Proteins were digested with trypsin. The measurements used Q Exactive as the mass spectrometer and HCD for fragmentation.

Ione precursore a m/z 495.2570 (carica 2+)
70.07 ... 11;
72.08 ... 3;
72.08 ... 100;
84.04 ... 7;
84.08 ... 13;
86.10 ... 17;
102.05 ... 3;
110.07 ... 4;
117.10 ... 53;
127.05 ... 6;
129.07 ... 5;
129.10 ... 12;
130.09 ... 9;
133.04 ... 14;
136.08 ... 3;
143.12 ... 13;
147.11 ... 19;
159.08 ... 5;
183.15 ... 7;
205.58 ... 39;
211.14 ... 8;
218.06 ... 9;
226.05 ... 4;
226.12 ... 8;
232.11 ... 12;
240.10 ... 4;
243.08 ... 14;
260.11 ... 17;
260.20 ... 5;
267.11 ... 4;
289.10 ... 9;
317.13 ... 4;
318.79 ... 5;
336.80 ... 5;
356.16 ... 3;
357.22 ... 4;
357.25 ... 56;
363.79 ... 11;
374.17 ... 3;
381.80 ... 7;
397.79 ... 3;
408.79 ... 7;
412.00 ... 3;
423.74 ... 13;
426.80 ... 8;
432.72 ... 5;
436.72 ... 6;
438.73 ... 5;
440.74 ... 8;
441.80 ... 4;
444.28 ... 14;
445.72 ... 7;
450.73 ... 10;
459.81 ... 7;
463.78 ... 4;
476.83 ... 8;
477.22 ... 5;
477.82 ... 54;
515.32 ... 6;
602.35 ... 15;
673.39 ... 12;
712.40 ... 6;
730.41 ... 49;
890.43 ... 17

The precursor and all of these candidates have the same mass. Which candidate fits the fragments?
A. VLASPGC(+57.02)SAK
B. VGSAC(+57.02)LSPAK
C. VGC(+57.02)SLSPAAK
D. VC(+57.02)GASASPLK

It is D, VC(+57.02)GASASPLK. The matched b and y ions number 3 for A, 4 for B, 5 for C and 12 for D.

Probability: 99%
Peaks accounted for:
147.11	y1
260.20	y2
357.25	y3
444.28	y4
515.32	y5
602.35	y6
673.39	y7
730.41	y8
890.43	y9
445.72	y9++
260.11	b2
317.13	b3
129.10	y1-H2O
130.09	y1-NH3
712.40	y8-H2O
436.72	y9-H2O++
232.11	a2
129.07	internal GA
159.08	internal AS
183.15	internal PL-CO
211.14	internal PL
218.06	internal C(+57.02)G
289.10	internal C(+57.02)GA
70.07	imm. P
72.08	imm. V
84.08	imm. K-NH3
86.10	imm. L/I
133.04	imm. C(cam)